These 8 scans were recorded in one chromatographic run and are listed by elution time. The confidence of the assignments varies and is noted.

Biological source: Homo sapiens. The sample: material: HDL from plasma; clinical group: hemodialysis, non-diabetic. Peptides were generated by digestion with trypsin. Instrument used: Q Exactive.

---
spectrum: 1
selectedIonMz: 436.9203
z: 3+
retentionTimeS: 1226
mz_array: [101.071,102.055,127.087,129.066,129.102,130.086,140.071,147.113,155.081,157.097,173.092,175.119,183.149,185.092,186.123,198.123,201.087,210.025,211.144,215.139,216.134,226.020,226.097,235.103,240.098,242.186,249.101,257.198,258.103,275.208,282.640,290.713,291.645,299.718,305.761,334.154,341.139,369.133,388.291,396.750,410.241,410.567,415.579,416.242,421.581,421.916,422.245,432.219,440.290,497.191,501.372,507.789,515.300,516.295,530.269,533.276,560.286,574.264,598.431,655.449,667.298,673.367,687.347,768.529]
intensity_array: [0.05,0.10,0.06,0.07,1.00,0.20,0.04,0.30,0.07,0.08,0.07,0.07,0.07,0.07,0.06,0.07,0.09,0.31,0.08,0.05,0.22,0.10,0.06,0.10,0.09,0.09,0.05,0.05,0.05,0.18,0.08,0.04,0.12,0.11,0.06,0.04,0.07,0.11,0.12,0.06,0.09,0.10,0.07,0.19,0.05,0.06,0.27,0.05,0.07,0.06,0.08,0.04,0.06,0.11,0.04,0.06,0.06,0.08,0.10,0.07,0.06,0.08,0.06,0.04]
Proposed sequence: SKEQLTPLIKK + an aluminium ion in place of three protons (+23.958 Da) (site open) - fairly high, 90%
Peak identities:
imm. Q: 101.071
y1-H2O: 129.102
y1-NH3: 130.086
y1: 147.113
b2-H2O: 198.123
b2: 216.134
b4-H2O++: 240.098
b4++: 249.101
y2-H2O: 257.198
y2: 275.208
y5++: 299.718
a3: 341.139
b3: 369.133
y3: 388.291
b4: 497.191
y4: 501.372
y5: 598.431

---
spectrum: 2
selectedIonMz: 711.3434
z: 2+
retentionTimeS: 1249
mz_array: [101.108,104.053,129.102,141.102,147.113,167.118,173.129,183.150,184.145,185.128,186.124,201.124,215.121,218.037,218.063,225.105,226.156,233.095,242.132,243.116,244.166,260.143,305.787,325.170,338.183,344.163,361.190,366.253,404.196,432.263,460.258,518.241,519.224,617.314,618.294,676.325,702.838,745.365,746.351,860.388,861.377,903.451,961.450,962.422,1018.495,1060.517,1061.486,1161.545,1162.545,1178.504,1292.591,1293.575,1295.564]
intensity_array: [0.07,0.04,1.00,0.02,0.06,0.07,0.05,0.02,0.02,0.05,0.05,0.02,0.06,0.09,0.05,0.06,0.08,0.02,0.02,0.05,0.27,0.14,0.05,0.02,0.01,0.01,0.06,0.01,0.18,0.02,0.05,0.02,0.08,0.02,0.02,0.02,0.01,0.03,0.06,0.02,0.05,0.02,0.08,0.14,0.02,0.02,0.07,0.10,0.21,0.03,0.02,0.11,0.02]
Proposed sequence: KMTVTDQVN(deam)C(cam)PK - high, 98%
Elemental formula: C58H100N16O21S2
Error: +2.3 ppm
Explained intensity: 77%
Cleavages seen: 11 of 11
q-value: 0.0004
Peak identities:
a1: 101.108
imm. M: 104.053
y1-H2O: 129.102
y1: 147.113
internal-TV-CO: 173.129
internal-TV: 201.124
y2-H2O: 226.156
internal-MT: 233.095
b2-H2O: 242.132
b2-NH3: 243.116
y2: 244.166
b2: 260.143
b3-NH3: 344.163
b3: 361.190
y3: 404.196
a4: 432.263
b4: 460.258
y4: 519.224
y5: 618.294
b6: 676.325
p-NH3++: 702.838
y6: 746.351
y7: 861.377
b8: 903.451
y8: 962.422
b9: 1018.495
y9: 1061.486
y10: 1162.545
b10: 1178.504
y11: 1293.575

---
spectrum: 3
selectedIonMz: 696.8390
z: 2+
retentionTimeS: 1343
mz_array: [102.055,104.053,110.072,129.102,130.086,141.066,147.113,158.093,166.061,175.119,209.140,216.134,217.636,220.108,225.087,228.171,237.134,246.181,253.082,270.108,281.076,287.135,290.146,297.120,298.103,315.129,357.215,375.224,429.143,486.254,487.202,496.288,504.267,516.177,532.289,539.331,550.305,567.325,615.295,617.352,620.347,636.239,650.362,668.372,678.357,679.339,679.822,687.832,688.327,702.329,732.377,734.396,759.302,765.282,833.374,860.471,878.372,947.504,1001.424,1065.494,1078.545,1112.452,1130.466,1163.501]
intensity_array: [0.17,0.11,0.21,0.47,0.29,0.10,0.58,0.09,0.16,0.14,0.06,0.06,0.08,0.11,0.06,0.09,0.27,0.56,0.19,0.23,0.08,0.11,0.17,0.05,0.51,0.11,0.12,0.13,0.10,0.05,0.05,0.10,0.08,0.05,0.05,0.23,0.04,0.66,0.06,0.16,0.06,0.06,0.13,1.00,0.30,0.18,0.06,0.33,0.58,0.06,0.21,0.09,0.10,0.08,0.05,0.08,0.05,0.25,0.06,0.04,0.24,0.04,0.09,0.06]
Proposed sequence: QE(cam)MSKDLEEVK - medium, 70%; else another sequence or form - very low, 30%
Peak identities:
imm. E: 102.055
imm. M: 104.053
y1-H2O: 129.102
y1-NH3: 130.086
y1: 147.113
internal-SK: 216.134
y2-H2O: 228.171
y2: 246.181
a2: 287.135
b2-H2O: 297.120
b2-NH3: 298.103
b2: 315.129
y3-H2O: 357.215
y3: 375.224
b3-NH3: 429.143
y4-H2O: 486.254
internal-DLEE: 487.202
y4: 504.267
b4-NH3: 516.177
y5: 617.352
p-H2O++: 687.832
p-NH3++: 688.327
y6: 732.377
b6-NH3: 759.302
y7: 860.471
y8: 947.504
b8-NH3: 1001.424
y9: 1078.545
b9-NH3: 1130.466

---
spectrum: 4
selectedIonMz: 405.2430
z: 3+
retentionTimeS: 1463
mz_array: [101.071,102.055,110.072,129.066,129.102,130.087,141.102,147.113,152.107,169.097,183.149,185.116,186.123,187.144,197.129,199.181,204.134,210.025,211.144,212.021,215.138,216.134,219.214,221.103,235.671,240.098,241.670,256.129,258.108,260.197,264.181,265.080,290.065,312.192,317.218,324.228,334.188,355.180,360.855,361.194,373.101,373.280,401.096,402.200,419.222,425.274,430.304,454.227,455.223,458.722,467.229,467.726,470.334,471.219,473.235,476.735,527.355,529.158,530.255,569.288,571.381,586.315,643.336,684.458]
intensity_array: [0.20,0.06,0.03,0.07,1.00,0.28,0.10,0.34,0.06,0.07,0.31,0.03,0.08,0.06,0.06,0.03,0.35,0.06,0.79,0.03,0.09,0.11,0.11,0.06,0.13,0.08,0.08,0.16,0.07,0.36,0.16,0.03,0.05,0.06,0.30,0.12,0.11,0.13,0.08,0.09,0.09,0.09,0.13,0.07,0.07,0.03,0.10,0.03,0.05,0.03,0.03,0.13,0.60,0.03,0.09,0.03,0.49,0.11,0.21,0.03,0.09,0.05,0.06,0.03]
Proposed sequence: (cam)-SKEQLTPLIK - low, 40%; else SKE(cam)QLTPLIK - very low, 25%; else SK(cam)EQLTPLIK - very low, 5%; else another sequence or form - very low, 30%
Localization is not certain.
Peak identities, taking the likeliest candidate:
imm. Q: 101.071
imm. E: 102.055
y1-H2O: 129.102
y1-NH3: 130.087
y1: 147.113
y3++: 187.144
y4++: 235.671
b2-NH3: 256.129
y2: 260.197
internal-LTP: 312.192
internal-PLI: 324.228
y3: 373.280
b3: 402.200
internal-LTPL: 425.274
y4: 470.334
b4: 530.255
y5: 571.381
b5: 643.336
y6: 684.458

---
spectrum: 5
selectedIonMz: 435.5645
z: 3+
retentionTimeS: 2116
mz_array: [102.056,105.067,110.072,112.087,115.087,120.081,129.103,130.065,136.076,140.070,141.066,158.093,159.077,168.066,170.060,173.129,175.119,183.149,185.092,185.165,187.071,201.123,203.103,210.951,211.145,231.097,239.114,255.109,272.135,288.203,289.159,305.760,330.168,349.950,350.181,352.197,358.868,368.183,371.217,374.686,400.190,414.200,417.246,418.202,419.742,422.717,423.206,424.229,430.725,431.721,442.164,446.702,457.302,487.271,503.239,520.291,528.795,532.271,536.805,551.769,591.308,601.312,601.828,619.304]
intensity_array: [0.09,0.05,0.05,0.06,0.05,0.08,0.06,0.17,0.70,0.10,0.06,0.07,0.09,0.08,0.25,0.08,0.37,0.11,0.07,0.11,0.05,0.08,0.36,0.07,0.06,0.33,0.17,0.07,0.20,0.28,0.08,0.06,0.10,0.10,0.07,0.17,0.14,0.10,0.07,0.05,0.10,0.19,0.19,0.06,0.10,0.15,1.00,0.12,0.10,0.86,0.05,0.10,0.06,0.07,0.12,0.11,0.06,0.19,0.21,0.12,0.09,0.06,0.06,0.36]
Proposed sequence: TEVIPPLIENR + an aluminium ion in place of three protons (+23.958 Da) (site open) - fairly high, 90%
Peak identities:
imm. E: 102.056
imm. R-NH3: 112.087
y1-NH3: 158.093
y1: 175.119
a2: 203.103
b2: 231.097
y2-NH3: 272.135
y2: 289.159
b3: 330.168
y9+++: 358.868
y6-NH3++: 374.686
y7-H2O++: 422.717
y7-NH3++: 423.206
y7++: 431.721
y3: 442.164
y9-H2O++: 528.795

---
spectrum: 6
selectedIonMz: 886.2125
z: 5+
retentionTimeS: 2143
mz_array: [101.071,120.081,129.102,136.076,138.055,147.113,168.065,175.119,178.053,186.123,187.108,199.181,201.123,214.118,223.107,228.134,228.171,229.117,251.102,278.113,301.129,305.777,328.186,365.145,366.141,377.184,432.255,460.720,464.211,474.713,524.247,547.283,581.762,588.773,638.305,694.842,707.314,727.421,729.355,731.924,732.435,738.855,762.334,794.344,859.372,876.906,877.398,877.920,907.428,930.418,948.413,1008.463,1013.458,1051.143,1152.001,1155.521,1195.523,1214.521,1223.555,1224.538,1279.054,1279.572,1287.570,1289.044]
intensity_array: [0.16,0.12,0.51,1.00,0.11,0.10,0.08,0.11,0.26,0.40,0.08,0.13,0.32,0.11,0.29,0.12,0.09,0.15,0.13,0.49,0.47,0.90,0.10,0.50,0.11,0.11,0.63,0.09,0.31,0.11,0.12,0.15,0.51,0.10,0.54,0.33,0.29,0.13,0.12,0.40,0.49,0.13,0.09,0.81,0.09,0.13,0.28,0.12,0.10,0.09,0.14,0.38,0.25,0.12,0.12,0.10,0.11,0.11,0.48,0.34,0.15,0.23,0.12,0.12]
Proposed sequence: YHM(ox)KADSVVDLLSYN(deam)VQGSGETTYDHKNTFTLSC(cam)DGSLR with an M+1 precursor - low, 50%; else YHM(ox)KADSVVDLLSYNVQGSGETTYDHKNTFTLSC(cam)DGSLR with an M+2 precursor - very low, 30%; else YHM(ox)KADSVVDLLSYNVQGSGETTYDHKN(deam)TFTLSC(cam)DGSLR with an M+1 precursor - very low, 5%; else another sequence or form - very low, 15%
Deamidation and a 13C precursor both add about 1 Da.
Peak identities, taking the likeliest candidate:
imm. Q: 101.071
imm. F: 120.081
imm. Y: 136.076
y1: 175.119
internal-SV: 187.108
internal-LS: 201.123
internal-SY-CO: 223.107
internal-VQ: 228.134
internal-DL: 229.117
internal-SY: 251.102
b2: 301.129
internal-VDL: 328.186
y4: 432.255
internal-NTFT: 464.211
b8++: 474.713
b9++: 524.247
y5: 547.283
b10++: 581.762
b11++: 638.305
b12++: 694.842
y6: 707.314
b13-H2O++: 729.355
b6: 762.334
y7: 794.344
b15++: 877.398
y8: 907.428
b8-H2O: 930.418
b8: 948.413
y9: 1008.463
y27+++: 1013.458
y28+++: 1051.143
y22++: 1223.555
y23-NH3++: 1279.054
y23++: 1287.570

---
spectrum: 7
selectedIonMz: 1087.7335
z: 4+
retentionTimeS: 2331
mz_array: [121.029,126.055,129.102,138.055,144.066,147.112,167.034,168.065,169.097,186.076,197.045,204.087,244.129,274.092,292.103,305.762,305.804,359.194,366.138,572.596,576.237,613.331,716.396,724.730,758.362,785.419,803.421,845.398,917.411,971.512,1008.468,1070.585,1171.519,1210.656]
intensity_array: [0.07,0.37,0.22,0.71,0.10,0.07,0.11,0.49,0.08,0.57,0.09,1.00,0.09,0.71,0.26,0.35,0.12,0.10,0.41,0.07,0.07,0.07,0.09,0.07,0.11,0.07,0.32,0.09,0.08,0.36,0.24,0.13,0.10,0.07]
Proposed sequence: KGISTSAASPAVGTVGM(ox)DMDEDDDFSKWNFYYSPQSSPDK with an M+1 precursor - low, 40%; else KGISTSAASPAVGTVGMDM(ox)DEDDDFSKWNFYYSPQSSPDK with an M+1 precursor - very low, 35%; else KGISTSAASPAVGTVGMDMDEDDDFSKW(ox)NFYYSPQSSPDK with an M+1 precursor - very low, 15%
Localization is not certain.
Peak identities, taking the likeliest candidate:
y1-H2O: 129.102
y1: 147.112
b2-NH3: 169.097
y2-H2O: 244.129
y3: 359.194
b8: 716.396
y7: 758.362
b9-H2O: 785.419
b9: 803.421
y8: 845.398
y15++: 917.411
b11: 971.512
y9: 1008.468
b12: 1070.585
y10: 1171.519
b14-H2O: 1210.656

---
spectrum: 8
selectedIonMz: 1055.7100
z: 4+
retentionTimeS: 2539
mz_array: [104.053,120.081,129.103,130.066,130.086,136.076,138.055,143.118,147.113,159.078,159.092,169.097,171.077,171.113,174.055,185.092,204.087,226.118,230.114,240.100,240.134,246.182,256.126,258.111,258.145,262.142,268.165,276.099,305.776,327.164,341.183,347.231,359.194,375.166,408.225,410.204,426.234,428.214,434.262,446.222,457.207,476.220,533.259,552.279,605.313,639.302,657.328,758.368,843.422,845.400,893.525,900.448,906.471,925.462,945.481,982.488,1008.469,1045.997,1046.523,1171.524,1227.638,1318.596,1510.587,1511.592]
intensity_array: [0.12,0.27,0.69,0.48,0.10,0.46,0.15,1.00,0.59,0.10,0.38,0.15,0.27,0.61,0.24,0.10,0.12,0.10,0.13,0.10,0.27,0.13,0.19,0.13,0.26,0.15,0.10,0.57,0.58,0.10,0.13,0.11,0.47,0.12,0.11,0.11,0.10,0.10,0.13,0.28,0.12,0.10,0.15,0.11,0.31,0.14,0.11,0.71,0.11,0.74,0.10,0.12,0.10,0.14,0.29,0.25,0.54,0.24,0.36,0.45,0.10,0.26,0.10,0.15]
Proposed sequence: GISTSAASPAVGTVGMDM(ox)DEDDDFSKWNFYYSPQSSPDK with an M+1 precursor - very low, 35%; else GISTSAASPAVGTVGM(ox)DMDEDDDFSKWNFYYSPQSSPDK with an M+1 precursor - very low, 35%; else GISTSAASPAVGTVGMDMDEDDDFSKW(ox)NFYYSPQSSPDK with an M+1 precursor - very low, 15%
Localization is not certain.
Peak identities, taking the likeliest candidate:
imm. M: 104.053
imm. F: 120.081
y1-H2O: 129.103
y1-NH3: 130.086
imm. Y: 136.076
a2: 143.118
y1: 147.113
internal-SA: 159.078
imm. W: 159.092
internal-PA: 169.097
b2: 171.113
internal-SP: 185.092
internal-PQ: 226.118
internal-SAA: 230.114
b3-H2O: 240.134
b3: 258.145
y2: 262.142
internal-PAV: 268.165
internal-AASP: 327.164
b4-H2O: 341.183
b4: 359.194
internal-PAVGT: 426.234
b5-H2O: 428.214
b5: 446.222
y5: 533.259
b8-H2O: 657.328
y7: 758.368
b10: 843.422
y8: 845.400
y9: 1008.469
y10: 1171.524
y11: 1318.596
y25++: 1510.587